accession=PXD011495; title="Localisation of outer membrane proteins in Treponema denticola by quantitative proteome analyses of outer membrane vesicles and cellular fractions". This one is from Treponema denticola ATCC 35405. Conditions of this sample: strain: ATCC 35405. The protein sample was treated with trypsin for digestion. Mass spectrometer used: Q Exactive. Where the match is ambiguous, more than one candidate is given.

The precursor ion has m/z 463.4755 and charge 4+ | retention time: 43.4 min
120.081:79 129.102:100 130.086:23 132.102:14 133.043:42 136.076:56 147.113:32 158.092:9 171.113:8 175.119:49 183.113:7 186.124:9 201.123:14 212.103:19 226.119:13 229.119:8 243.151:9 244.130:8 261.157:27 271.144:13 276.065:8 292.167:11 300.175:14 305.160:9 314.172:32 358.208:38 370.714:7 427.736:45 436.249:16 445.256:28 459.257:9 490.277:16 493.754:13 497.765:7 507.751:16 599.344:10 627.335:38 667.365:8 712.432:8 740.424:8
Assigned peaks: {"147.11": "y(1) +K", "261.16": "y(2) +N", "358.21": "y(3) +P", "459.26": "y(4) +T", "490.28": "b(4)", "627.34": "b(5) +H", "314.17": "b(5)(2+)", "740.42": "b(6) +I", "370.71": "b(6)(2+)", "427.74": "b(7)(2+) +N", "507.75": "b(8)(2+) +C[Carbamidomethyl]", "129.10": "y(1)-H2O", "130.09": "y(1)-NH3", "244.13": "y(2)-NH3", "599.34": "a(5)", "171.11": "int(LG)", "212.10": "int(PN)", "120.08": "Imm-F", "133.04": "Imm-C(cam)", "136.08": "Imm-Y"}
Sequences that fit:
- RYLGHINC[Carbamidomethyl]AC[Carbamidomethyl]FTPNK | very high, 99%
Chemical formula: C80H123N25O22S2
Monoisotopic mass: 1849.8716 Da
Error: +0.7 ppm
Intensity explained: 70%
Cleavages seen: 9 of 14
From protein: (R)-2-hydroxyglutaryl-CoA dehydratase, beta subunit, putative (TDE_0389, Q73QQ4)
Organism: Treponema denticola